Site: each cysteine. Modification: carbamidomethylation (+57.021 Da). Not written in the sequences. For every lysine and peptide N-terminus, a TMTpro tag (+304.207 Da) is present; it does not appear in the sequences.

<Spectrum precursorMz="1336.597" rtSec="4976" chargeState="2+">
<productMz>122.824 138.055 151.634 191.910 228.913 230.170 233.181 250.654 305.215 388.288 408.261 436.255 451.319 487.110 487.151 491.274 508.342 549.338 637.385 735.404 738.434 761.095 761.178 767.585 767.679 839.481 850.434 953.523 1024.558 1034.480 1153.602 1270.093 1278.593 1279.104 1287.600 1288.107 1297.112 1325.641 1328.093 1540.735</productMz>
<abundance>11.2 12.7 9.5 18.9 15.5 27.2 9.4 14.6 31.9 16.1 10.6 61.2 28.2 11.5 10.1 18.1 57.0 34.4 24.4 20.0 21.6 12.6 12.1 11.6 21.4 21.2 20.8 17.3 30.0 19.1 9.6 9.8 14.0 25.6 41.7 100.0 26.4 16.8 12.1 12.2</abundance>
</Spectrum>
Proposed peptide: MLGEDS[+79.9663]DEEEEANTTEGK (0.99)
Modifications: phosphorylation on S6
Monoisotopic mass: 2671.1705 Da
Matched intensity: 64%
Bond coverage: 13 of 17
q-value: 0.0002
Taxon: Mus musculus
Neutral mass: 2671.179 Da
Residues whose order the peaks leave open: G3-E4, S6-D7
Peak annotations: {"prec-H3PO4(2+)+i": 1288.107, "b1": 436.255, "y2": 508.342, "prec-H3PO4(2+)": 1287.600, "b2": 549.338, "intact tag": 305.215, "y7": 1024.558, "y1": 451.319, "y3": 637.385, "y4": 738.434, "y5": 839.481, "b5": 850.434, "b4": 735.404, "b7-H3PO4": 1034.480, "y6": 953.523, "y11": 1540.735, "prec-NH3(2+)": 1328.093, "a1": 408.261, "y8": 1153.602}

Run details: organism=Mus musculus. Proteolysis was carried out with trypsin. Mass spectrometer Orbitrap Fusion, fragmentation HCD.